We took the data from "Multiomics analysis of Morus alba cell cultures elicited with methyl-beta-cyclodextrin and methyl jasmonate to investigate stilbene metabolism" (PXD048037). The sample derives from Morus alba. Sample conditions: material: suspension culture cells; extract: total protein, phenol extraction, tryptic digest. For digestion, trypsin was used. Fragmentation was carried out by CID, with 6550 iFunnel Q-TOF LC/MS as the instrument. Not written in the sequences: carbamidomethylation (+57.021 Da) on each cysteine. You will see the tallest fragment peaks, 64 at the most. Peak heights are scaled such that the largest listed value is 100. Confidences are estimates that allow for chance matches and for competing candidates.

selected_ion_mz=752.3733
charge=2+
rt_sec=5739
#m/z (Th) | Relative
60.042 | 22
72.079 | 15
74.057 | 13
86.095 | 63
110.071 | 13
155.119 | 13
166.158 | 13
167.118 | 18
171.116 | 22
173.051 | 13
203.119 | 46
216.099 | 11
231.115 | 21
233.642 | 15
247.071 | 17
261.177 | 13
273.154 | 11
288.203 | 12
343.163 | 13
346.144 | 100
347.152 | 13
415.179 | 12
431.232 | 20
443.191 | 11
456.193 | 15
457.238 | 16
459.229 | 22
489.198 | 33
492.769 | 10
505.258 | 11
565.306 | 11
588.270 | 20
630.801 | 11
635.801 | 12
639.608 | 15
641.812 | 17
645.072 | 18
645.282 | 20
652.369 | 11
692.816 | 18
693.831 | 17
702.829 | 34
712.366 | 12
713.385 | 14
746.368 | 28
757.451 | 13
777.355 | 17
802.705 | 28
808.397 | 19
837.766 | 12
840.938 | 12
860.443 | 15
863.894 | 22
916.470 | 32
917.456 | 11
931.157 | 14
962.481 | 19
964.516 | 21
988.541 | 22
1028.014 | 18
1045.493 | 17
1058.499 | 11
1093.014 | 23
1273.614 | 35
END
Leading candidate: VMDLEGFFNYIR (0.99)
Precursor error: +6.2 ppm; Precursor neutral mass: 1502.732 Da
Assigned peaks:
72.079	immonium V
86.095	immonium L/I
203.119	a2+
231.115	b2+
288.203	y2+
346.144	b3+
415.179	int. DLEG
431.232	a4+
459.229	b4+
489.198	int. MDLE
565.306	y4+
588.270	b5+
645.282	b6+
693.831	y11-H2O++
702.829	y11++
712.366	y5+
916.470	y7+
1045.493	y8+
1273.614	y10+